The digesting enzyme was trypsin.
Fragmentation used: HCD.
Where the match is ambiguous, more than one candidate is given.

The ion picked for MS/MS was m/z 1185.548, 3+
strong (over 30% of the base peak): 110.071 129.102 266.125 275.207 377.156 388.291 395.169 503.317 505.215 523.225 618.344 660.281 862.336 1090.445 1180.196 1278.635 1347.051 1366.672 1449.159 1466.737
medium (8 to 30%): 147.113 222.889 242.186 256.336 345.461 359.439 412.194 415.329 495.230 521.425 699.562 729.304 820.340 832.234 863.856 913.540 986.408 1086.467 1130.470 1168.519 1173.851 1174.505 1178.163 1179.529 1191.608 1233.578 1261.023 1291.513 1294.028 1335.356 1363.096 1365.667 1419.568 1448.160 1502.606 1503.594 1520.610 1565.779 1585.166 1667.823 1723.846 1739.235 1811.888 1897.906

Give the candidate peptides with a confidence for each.
1) EQHQHSDLDSNQTHSSGTVTSSSSTANIDDLKK (confident)

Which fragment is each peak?
147.113 -> y1, 275.207 -> y2, 388.291 -> y3, 503.317 -> y4, 618.344 -> y5, 1191.608 -> y11, 1278.635 -> y12, 1365.667 -> y13, 1466.737 -> y14, 1565.779 -> y15, 1723.846 -> y17, 1897.906 -> y19, 1448.160 -> y28(2+), 395.169 -> b3, 523.225 -> b4, 660.281 -> b5, 862.336 -> b7, 1090.445 -> b9, 1291.513 -> b11, 1419.568 -> b12, 1520.610 -> b13, 129.102 -> y1-H2O, 377.156 -> b3-H2O, 505.215 -> b4-H2O, 729.304 -> b6-H2O, 1502.606 -> b13-H2O, 1503.594 -> b13-NH3, 820.340 -> b14-H2O(2+), 863.856 -> b15-H2O(2+), 986.408 -> b18-H2O(2+), 1086.467 -> b20-H2O(2+), 1130.470 -> b21-NH3(2+), 1261.023 -> b24-NH3(2+), 1347.051 -> b26-NH3(2+), 495.230 -> a4, 1179.529 -> p-H2O(3+), 242.186 -> int LK, 266.125 -> int QH, 110.071 -> imm. H, 1366.672 -> y13 iso1

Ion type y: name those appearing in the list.
y1, y2, y3, y4, y5, y11, y12, y13, y14, y15, y17, y19 and y28.

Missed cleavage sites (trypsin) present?
Yes, 1; the enzyme did not cut after K32.

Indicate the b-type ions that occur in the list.
b3, b4, b5, b7, b9, b11, b12 and b13.

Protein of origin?
Cytoskeleton-associated protein 5 (CKAP5, Q14008), residues 1990 to 2022.